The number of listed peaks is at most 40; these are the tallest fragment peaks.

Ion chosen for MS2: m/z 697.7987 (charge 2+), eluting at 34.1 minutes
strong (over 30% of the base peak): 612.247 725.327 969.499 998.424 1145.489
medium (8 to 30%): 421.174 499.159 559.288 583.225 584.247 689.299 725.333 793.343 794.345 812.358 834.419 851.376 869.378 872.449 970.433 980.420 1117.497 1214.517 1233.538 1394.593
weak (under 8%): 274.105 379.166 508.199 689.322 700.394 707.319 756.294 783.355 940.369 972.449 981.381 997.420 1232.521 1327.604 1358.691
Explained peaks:
ion	m/z
y8	783.355
b4	499.159
b5	612.247
b6	725.327
b7	812.358
b8	869.378
b9	998.424
b10	1145.489
b11	1232.521
y5-H2O	508.199
b6-H2O	707.319
b7-H2O	794.345
b8-H2O	851.376
b9-H2O	980.420
b11-H2O	1214.517
a5	584.247
a9	970.433
a10	1117.497
parent	1394.593
SGE internal	274.105
SGEF internal	421.174
Candidates:
1. HMDDIISGEFSSG 0.99
Modifications: none
Elemental formula: C58H87N15O23S
Monoisotopic mass: 1393.5820 Da
Error: +0.6 ppm
Protein match: Ketol-acid reductoisomerase (NADP(+)) (ilvC, P58256)
Protein positions: 303-315
Cleavage: one end was not made by the enzyme

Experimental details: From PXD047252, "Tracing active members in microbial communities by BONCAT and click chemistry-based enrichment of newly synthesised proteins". Species in the dataset: Saccharomyces cerevisiae and Escherichia coli str. K-12 substr. W3110. Conditions of this sample: extract: newly synthesised protein eluate (amino acid-blocked streptavidin beads). Peptides were produced with trypsin as the protease. The mass spectrometer used for acquisition was Bruker Daltonics timsTOF series.